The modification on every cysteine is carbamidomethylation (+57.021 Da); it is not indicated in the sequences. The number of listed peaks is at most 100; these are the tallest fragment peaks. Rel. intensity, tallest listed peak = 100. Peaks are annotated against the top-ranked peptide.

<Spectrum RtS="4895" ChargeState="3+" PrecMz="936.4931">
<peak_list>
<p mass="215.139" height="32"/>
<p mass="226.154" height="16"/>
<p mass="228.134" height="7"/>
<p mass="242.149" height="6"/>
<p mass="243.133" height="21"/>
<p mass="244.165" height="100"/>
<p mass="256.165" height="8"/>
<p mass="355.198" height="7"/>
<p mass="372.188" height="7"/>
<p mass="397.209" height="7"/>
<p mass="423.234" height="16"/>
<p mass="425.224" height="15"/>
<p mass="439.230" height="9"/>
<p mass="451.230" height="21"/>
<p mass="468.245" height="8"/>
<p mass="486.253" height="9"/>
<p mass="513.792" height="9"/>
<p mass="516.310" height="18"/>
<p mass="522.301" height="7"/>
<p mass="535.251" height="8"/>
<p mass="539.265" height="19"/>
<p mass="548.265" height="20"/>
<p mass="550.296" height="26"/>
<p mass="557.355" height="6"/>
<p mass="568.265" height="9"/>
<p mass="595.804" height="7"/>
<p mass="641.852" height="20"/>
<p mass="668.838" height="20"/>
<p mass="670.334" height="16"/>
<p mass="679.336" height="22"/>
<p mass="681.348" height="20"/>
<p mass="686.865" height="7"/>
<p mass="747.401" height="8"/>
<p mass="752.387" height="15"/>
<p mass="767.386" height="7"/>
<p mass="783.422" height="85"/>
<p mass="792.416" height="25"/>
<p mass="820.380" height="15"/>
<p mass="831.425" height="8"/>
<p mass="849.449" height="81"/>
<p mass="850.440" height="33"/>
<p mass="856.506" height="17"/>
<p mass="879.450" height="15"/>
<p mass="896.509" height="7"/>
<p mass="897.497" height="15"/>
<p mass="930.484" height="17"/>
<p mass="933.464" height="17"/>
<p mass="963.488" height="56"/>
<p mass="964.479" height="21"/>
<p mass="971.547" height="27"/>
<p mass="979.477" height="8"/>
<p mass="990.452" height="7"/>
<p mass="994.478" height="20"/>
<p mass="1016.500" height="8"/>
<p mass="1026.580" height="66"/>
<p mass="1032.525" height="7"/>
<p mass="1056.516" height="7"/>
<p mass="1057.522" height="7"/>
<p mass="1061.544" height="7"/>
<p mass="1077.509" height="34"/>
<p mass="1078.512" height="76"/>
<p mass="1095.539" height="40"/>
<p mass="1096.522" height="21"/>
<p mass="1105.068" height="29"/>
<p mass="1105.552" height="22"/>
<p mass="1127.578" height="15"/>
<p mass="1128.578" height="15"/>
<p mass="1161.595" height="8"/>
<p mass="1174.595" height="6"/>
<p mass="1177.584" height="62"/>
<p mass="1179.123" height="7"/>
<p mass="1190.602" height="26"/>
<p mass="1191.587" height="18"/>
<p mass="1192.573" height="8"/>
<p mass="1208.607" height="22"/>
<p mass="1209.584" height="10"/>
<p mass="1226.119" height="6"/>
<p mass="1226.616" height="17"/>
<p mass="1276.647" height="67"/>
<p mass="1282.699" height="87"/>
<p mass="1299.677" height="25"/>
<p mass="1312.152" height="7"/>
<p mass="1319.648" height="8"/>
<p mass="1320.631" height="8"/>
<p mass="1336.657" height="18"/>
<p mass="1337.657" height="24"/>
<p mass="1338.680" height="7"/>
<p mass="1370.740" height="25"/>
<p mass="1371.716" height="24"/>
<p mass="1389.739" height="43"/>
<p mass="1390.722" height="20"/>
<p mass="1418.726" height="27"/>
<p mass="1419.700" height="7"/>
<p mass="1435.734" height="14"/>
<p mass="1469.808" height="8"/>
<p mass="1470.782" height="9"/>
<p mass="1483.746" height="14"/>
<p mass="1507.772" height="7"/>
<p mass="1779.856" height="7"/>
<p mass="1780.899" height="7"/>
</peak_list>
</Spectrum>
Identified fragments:
b_3 256.165
internal GADK 372.188
y_7 2+ 425.224
y_3 439.230
b_5-H2O 468.245
b_5 486.253
y_4 568.265
y_5 681.348
y_12-NH3 2+ 686.865
y_6 752.387
b_8-H2O 767.386
y_7-H2O 831.425
y_7 849.449
y_17 2+ 930.484
y_8 963.488
y_9 1078.512
y_20 2+ 1105.068
y_21 2+ 1161.595
y_10 1177.584
y_22 2+ 1226.119
b_24-H2O 2+ 1226.616
y_11 1276.647
y_24 2+ 1312.152
b_13 1319.648
y_12-H2O 1371.716
y_12 1389.739
a_14 1390.722
b_14 1418.726
y_13-H2O 1470.782
Leading candidate: ALATELGEYGADKVIVVDNPALETYR
Estimated confidence: 0.90
Alternative assignments: none
Molecular formula: C125H199N31O42 | Precursor mass error: +6.6 ppm | Matched intensity: 33% | Bond coverage: 17 of 25 | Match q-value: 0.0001 | Measured neutral mass: 2806.457 Da | Residues the ladder does not order: A1-L2, G7-Y9, G10-K13, T24-R26

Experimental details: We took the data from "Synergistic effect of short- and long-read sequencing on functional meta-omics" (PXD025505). Sample conditions: organism: human gut metagenome; material: feces; clinical group: healthy; extract: protein fraction from sequential DNA/RNA/protein extraction, in-gel tryptic digest. The protease here was trypsin. Acquisition instrument: Q Exactive HF.